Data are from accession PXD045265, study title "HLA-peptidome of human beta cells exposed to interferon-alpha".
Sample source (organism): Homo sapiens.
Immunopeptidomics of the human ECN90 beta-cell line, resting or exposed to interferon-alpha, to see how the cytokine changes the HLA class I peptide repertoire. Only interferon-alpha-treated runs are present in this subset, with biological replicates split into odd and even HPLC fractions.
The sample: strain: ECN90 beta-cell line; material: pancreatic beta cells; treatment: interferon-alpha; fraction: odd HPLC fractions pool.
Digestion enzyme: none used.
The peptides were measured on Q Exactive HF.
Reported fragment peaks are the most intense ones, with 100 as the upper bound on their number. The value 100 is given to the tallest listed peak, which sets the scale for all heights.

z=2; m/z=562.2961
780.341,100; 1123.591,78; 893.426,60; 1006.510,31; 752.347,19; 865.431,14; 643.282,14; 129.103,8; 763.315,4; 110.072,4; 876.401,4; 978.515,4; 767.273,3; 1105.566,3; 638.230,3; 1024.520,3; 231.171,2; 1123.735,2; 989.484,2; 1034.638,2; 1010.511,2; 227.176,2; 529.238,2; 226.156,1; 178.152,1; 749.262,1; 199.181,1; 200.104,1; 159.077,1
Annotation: 231.171 = y(2) | 529.238 = b(4) | 643.282 = b(5) | 780.341 = b(6) | 893.426 = b(7) | 1006.510 = b(8) | 763.315 = b(6)-17 | 876.401 = b(7)-17 | 989.484 = b(8)-17 | 752.347 = a(6) | 865.431 = a(7) | 978.515 = a(8) | 1123.591 = precursor | 199.181 = internal LL-28 | 227.176 = internal LL | 110.072 = immonium H
Likeliest peptide: RENENHLLV (99%)
Modified residues: none; Chemical formula: C47H78N16O16; Cleavages seen: 5 of 8; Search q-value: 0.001